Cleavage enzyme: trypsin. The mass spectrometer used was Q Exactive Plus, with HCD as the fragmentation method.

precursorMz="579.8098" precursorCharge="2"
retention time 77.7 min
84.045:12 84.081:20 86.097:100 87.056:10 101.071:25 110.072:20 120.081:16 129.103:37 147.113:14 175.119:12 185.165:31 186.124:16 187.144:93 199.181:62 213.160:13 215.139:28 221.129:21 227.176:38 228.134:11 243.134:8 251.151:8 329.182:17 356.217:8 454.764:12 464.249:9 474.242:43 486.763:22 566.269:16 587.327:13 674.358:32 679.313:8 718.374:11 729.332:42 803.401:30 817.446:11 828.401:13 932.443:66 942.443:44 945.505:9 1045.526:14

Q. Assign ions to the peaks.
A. 175.119 -> y1, 474.242 -> y5, 587.327 -> y6, 674.358 -> y7, 803.401 -> y8, 932.443 -> y9, 1045.526 -> y10, 227.176 -> b2, 356.217 -> b3, 199.181 -> a2, 215.139 -> internal LQ(deam)-CO, 228.134 -> internal LGG, 243.134 -> internal LQ(deam), 84.045 -> Imm-E-H2O, 86.097 -> Imm-L/I, 87.056 -> Imm-N

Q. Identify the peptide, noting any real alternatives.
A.
* ILQ(deam)ESLGGNAR - 99%

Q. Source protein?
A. Kinesin heavy chain (Khc, P17210), residues 293 to 303 (not unique: other genes encoding it, 1).

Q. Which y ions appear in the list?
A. y1, y5, y6, y7, y8, y9 and y10.

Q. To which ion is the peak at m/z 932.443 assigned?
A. The peak at m/z 932.443 comes from y9, that is, the last 9 residues (QESLGGNAR), charge 1+.

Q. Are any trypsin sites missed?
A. No site was missed.